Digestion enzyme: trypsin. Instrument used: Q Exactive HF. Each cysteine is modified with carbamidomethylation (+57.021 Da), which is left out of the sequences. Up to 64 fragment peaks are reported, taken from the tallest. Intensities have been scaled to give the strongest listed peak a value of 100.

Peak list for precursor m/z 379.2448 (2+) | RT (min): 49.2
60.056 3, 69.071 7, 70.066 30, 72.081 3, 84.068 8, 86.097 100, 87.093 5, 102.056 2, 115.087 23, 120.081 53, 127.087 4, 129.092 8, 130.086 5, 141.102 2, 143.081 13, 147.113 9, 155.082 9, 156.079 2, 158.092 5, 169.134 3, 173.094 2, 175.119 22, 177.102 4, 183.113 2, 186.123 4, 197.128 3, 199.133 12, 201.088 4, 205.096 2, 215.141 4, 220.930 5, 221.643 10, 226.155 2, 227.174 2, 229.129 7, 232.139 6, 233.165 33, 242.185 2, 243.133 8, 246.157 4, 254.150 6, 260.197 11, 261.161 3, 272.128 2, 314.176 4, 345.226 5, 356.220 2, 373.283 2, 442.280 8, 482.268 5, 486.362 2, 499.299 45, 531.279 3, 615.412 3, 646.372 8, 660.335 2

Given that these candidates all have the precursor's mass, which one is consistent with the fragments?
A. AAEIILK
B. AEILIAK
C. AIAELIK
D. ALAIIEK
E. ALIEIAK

A, that is, AAEIILK.

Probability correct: 0.95
Ion assignments: 86.097 is Imm-L/I | 102.056 is Imm-E | 115.087 is a2 | 130.086 is y1-NH3 | 143.081 is b2 | 147.113 is y1 | 242.185 is y2-H2O | 260.197 is y2 | 272.128 is b3 | 356.220 is internal EII | 373.283 is y3 | 486.362 is y4 | 615.412 is y5